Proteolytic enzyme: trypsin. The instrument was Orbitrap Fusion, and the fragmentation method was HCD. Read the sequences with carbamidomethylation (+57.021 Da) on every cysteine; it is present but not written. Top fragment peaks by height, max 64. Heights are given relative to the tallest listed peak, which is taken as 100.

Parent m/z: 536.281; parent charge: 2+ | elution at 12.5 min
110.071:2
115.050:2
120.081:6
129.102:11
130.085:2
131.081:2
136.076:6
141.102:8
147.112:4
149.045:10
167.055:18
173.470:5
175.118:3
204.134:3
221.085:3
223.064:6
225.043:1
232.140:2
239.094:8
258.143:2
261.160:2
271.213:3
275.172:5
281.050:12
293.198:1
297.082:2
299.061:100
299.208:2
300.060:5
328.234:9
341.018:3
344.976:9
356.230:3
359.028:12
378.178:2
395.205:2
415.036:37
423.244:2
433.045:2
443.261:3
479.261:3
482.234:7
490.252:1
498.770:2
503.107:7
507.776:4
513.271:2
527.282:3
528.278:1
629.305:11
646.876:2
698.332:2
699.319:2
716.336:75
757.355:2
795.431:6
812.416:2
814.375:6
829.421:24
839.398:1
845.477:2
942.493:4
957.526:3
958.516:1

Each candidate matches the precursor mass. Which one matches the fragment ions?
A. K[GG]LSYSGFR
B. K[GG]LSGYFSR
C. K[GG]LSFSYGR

Final answer: C, K[GG]LSFSYGR. Matched b and y ions stand at 6 for A, 6 for B and 9 for C.

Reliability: 0.99
Peak annotations: 716.336 -> y(6); 829.421 -> y(7); 629.305 -> y(5); 328.234 -> a(2); 482.234 -> y(4); 136.076 -> Imm-Y; 120.081 -> Imm-F; 527.282 -> p-H2O++; 443.261 -> b(3); 356.230 -> b(2); 175.118 -> y(1); 698.332 -> y(6)-H2O; 395.205 -> y(3); 232.140 -> y(2); 378.178 -> y(3)-NH3